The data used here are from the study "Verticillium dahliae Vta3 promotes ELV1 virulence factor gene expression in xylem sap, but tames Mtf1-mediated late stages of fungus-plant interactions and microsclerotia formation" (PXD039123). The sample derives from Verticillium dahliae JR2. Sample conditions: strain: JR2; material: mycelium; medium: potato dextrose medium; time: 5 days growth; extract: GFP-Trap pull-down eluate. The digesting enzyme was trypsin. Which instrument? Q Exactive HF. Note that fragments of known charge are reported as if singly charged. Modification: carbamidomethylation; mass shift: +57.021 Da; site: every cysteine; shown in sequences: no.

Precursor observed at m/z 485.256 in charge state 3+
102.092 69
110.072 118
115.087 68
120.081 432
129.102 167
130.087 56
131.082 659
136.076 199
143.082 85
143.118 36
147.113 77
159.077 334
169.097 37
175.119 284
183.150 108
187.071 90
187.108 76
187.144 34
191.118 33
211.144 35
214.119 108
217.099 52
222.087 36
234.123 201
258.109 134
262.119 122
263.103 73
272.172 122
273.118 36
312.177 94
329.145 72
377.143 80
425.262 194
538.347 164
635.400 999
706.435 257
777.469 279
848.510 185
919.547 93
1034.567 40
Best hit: SANFDAAAAPLLHR
Confidence in the match: 99%
Also possible: none close
Mods: none; Monoisotopic mass: 1452.7474 Da; Share of listed intensity explained: 85%; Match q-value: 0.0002; Order taken from the database: S1-A2
Fragment matches:
110.072 imm. H
115.087 int(AA-CO)
120.081 imm. F
131.082 a2
143.082 int(AA)
159.077 b2
169.097 int(AP)
175.119 y1
183.150 int(PL-CO)
187.071 int(DA)
211.144 int(PL)
214.119 int(AAA)
234.123 int(NF-CO)
258.109 int(DAA)
262.119 int(NF)
263.103 int(FD)
273.118 b3
312.177 y2
329.145 int(DAAA)
377.143 int(NFD)
425.262 y3
538.347 y4
635.400 y5
706.435 y6
777.469 y7
848.510 y8
919.547 y9
1034.567 y10